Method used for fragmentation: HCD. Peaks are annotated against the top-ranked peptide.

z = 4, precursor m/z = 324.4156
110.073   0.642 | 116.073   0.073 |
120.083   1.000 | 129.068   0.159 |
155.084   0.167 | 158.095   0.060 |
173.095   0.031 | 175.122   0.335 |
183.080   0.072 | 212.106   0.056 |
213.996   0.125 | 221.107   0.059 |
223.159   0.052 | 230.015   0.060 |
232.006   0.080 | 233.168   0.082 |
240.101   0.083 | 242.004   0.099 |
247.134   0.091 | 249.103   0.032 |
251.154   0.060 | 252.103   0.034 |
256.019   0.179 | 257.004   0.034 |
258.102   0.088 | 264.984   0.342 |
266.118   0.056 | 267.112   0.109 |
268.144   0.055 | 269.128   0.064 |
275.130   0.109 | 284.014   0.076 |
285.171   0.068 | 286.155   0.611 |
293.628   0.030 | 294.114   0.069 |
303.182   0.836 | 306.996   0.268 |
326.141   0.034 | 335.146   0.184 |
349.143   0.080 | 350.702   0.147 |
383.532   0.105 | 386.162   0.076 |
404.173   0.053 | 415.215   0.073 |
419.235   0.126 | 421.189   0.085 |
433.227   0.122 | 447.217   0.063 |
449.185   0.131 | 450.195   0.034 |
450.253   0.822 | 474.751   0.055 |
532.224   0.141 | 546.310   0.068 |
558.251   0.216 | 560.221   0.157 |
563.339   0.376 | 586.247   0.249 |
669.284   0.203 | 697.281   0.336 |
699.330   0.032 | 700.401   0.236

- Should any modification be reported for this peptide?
  None to report.

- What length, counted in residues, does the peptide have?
  Length: 10 residues.

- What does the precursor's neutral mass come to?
  A neutral mass of 1293.633 Da follows from (m/z − 1.00728) × 4.

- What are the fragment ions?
  - imm. H, 110.073
- imm. F, 120.083
- y1-NH3+, 158.095
- y1+, 175.122
- internal HL-CO, 223.159
- b2-H2O+, 240.101
- internal HH-CO, 247.134
- internal EH-H2O, 249.103
- internal HL, 251.154
- internal EH, 267.112
- internal HH, 275.130
- y2-H2O+, 285.171
- y2-NH3+, 286.155
- y2+, 303.182
- y5++, 350.702
- internal EHH-H2O, 386.162
- internal EHH, 404.173
- y6++, 419.235
- y3-NH3+, 433.227
- y3+, 450.253
- y7-H2O++, 474.751
- y4-NH3+, 546.310
- y4+, 563.339
- y5+, 700.401

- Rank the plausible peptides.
  1. EQAEHHLFQR [near certain]

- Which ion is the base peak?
  Peak at m/z 120.083, assigned imm. F: the immonium ion of phenylalanine.